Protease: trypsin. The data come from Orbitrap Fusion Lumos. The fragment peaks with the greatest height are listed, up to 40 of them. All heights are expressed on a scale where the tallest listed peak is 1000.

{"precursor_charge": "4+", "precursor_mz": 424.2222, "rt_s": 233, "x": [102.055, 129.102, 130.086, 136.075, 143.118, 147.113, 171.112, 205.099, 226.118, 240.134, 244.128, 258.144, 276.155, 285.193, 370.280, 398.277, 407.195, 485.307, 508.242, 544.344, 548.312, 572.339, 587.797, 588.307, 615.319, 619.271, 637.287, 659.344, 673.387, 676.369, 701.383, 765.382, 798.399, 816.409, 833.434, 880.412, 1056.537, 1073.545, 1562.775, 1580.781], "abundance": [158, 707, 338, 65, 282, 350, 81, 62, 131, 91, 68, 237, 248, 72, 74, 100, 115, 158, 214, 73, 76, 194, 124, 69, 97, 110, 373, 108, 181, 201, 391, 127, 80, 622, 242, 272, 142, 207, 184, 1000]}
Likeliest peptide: DALTAEKSKIETEMK
Probability: 80%
Runners-up: DALTAEKSKIETMEK (10%)
The peaks leave doubt about the order of one residue pair.
Neutral mass: 1692.860 Da
Fragment assignments for the leading candidate:
- E immonium, 102.055
- y1-H2O+, 129.102
- y1-NH3+, 130.086
- y1+, 147.113
- y3+, 407.195
- y4+, 508.242
- y5-H2O+, 619.271
- y5+, 637.287
- b14-H2O++, 765.382
- b8-H2O+, 798.399
- b8+, 816.409